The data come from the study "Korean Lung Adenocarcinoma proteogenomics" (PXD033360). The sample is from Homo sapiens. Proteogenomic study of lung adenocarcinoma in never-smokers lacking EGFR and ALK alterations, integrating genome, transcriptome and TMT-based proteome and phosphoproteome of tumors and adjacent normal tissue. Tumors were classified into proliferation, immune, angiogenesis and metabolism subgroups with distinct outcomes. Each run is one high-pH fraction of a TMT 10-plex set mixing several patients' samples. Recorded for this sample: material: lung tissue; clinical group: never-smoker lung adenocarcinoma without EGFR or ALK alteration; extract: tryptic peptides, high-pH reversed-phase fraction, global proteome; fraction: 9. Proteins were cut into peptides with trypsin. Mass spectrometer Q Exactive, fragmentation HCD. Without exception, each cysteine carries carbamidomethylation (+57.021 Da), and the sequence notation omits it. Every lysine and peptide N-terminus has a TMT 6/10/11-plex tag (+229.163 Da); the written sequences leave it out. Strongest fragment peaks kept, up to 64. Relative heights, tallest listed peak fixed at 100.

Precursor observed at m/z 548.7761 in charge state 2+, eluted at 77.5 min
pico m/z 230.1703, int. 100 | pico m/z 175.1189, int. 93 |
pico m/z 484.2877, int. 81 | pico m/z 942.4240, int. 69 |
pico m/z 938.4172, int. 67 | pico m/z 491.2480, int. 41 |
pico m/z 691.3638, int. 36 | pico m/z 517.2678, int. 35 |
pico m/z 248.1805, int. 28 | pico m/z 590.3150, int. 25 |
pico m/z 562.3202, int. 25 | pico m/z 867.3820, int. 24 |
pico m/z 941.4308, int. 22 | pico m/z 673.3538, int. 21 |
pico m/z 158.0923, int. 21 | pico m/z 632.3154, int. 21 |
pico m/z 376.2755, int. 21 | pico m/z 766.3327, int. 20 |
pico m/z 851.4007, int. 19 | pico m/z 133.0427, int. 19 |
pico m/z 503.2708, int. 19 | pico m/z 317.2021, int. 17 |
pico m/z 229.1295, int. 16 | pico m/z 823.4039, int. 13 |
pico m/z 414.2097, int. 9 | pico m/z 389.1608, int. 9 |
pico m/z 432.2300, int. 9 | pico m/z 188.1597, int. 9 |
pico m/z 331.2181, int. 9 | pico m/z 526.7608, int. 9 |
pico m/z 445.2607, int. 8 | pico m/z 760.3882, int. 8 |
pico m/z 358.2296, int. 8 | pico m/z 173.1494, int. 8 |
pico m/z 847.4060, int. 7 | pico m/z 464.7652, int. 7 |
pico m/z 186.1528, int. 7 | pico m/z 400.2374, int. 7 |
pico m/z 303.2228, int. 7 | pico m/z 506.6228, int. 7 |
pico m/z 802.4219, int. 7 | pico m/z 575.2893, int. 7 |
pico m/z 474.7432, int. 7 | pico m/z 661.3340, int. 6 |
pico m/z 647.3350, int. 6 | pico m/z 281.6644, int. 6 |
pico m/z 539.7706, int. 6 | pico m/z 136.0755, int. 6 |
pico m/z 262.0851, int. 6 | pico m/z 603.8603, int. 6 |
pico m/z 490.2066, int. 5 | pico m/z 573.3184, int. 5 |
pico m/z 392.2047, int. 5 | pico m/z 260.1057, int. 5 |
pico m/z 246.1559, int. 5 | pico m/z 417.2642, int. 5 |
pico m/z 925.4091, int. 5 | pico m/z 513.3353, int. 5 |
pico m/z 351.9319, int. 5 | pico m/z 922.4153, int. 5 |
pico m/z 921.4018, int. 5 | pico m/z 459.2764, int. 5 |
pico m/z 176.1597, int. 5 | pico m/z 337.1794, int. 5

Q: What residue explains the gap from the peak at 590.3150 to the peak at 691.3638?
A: The separation is 101.0488, consistent with threonine (T) at residue mass 101.0477.

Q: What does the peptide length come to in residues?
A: Number of residues: 7.

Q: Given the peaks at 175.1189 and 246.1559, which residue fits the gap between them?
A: The peaks are 71.0370 apart, matching alanine (A) with residue mass 71.0371.

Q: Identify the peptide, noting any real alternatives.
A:
1) TCVTCAR [99%]

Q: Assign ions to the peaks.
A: 175.12 y1 | 246.16 y2 | 766.33 y6 | 331.22 b1 | 491.25 b2 | 590.32 b3 | 691.36 b4 | 851.40 b5 | 158.09 y1-NH3 | 229.13 y2-NH3 | 389.16 y3-NH3 | 490.21 y4-NH3 | 673.35 b4-H2O | 303.22 a1 | 562.32 a3 | 823.40 a5 | 539.77 p-H2O++ | 133.04 immonium C(cam) | 230.17 whole tag

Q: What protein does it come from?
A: Filamin-binding LIM protein 1 (FBLIM1, Q8WUP2), residues 268 to 274.

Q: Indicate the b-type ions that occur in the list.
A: b1, b2, b3, b4 and b5.